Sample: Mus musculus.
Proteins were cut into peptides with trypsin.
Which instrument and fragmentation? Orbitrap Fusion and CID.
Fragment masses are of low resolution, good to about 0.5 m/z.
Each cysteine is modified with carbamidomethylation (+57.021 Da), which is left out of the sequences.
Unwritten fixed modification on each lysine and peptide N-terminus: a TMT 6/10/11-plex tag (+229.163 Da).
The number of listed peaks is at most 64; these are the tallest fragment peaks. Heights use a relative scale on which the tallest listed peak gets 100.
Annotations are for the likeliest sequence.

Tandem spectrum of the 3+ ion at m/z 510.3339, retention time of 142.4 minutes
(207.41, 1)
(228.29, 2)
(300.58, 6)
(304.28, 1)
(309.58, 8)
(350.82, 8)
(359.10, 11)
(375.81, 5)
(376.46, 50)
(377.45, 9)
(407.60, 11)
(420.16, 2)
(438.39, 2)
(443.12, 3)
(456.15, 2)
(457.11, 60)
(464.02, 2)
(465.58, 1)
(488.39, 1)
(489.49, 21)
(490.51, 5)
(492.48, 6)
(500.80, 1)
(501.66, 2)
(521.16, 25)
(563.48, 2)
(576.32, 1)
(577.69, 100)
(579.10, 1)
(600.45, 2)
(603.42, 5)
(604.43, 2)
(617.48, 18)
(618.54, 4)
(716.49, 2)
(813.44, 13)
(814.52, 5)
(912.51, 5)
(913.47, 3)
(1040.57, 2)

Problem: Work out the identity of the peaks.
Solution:
376.46,y(1) +K
489.49,y(2) +I
617.48,y(3) +Q
309.58,y(3)(2+)
716.49,y(4) +V
359.10,y(4)(2+)
464.02,y(6)(2+) +PL
603.42,b(3) +LPY
350.82,b(4)(2+) +P
813.44,b(5) +L
407.60,b(5)(2+)
912.51,b(6) +V
457.11,b(6)(2+)
1040.57,b(7) +Q
521.16,b(7)(2+)
577.69,b(8)(2+) +I
377.45,y(1) isotope
490.51,y(2) isotope
604.43,b(3) isotope
618.54,y(3) isotope
814.52,b(5) isotope
913.47,b(6) isotope

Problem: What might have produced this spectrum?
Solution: LPYPLVQIK, probability 0.99

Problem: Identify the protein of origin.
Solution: Cadherin-15 (Cdh15, P33146), residues 60 to 68.

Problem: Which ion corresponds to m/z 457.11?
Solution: At m/z 457.11 the ion is b(6)(2+), which denotes the first 6 residues (LPYPLV), charge 2+.

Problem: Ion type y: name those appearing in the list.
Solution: y1, y2, y3, y4 and y6.